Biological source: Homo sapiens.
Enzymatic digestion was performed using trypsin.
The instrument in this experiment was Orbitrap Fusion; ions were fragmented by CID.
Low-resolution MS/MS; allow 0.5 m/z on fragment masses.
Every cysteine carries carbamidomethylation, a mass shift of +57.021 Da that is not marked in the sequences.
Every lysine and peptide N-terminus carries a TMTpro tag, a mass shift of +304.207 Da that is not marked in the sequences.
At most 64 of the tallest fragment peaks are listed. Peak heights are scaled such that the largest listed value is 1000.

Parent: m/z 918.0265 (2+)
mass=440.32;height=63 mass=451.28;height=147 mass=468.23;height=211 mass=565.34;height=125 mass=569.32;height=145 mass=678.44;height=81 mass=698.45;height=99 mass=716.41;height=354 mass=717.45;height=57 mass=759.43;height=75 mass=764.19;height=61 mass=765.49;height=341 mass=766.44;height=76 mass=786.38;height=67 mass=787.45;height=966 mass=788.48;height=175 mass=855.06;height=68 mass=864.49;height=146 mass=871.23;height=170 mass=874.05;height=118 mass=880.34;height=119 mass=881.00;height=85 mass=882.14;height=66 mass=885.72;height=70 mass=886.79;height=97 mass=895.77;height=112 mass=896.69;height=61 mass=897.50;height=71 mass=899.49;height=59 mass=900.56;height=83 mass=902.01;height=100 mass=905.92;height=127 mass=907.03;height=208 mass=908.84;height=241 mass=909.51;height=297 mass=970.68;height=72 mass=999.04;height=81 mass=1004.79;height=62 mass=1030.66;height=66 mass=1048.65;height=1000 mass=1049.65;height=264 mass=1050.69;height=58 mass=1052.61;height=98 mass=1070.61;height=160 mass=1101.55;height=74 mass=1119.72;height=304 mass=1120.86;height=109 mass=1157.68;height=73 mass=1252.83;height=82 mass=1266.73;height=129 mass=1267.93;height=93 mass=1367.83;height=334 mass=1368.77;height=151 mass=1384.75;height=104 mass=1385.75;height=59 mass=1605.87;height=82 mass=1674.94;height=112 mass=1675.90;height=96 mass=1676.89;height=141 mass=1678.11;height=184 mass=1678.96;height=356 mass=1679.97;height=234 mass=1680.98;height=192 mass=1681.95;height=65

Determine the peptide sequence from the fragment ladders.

The neutral mass calculated from the precursor m/z 918.0265 and charge 2+ is 1834.038 Da.

Stepping through the y ions from the C-terminus, beginning from water plus a proton (19.018):
y1 451.28: +432.26 = K(+304.21)
y2 565.34: +114.06 = N
y3 678.44: +113.10 = L/I
y4 765.49: +87.05 = S
y5 864.49: +99.00 = V
y7 1048.65: +184.16 = a gap that may be A + L/I, or P + S (this step gives no order)
y8 1119.72: +71.07 = A
y9 1266.73: +147.01 = F
y10 1367.83: +101.10 = T
Intact peptide (MH+) less the final y ion: 467.22 = Y with the terminal +304.21

b ladder (N-terminus first), start = proton (1.007):
b1 468.23: +467.22 = Y with the terminal +304.21
b2 569.32: +101.09 = T
b3 716.41: +147.09 = F
b4 787.45: +71.04 = A
b 1070.61: +283.16 = a gap that may be P + W (this step gives no order)
b 1157.68: +87.07 = S
b 1384.75: +227.07 = a gap that may be A + R, or L/I + N, or Q + V (this step gives no order)
How far from the last b ion to MH+ minus water? 432.29 = K(+304.21)

So far the sequence reads YTFA<gap 184.16>VSLNK, with masses in place of the unread parts. Mass does not tell L from I, so L stands for either.

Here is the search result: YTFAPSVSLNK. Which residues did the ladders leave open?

184.16: PS, 184.085 by calculation
The whole peptide comes to 1834.049 Da, against 1834.038 measured.

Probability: 0.99
Ions assigned:
440.32  a1
451.28  y1
468.23  b1
565.34  y2
569.32  b2
678.44  y3
698.45  b3-18
716.41  b3
717.45  b3+i
759.43  a4
765.49  y4
766.44  y4+i
787.45  b4
788.48  b4+i
864.49  y5
1030.66  y7-18
1048.65  y7
1049.65  y7+i
1052.61  b7-18
1070.61  b7
1101.55  y8-18
1119.72  y8
1120.86  y8+i
1157.68  b8
1266.73  y9
1267.93  y9+i
1367.83  y10
1368.77  y10+i
1384.75  b10
1385.75  b10+i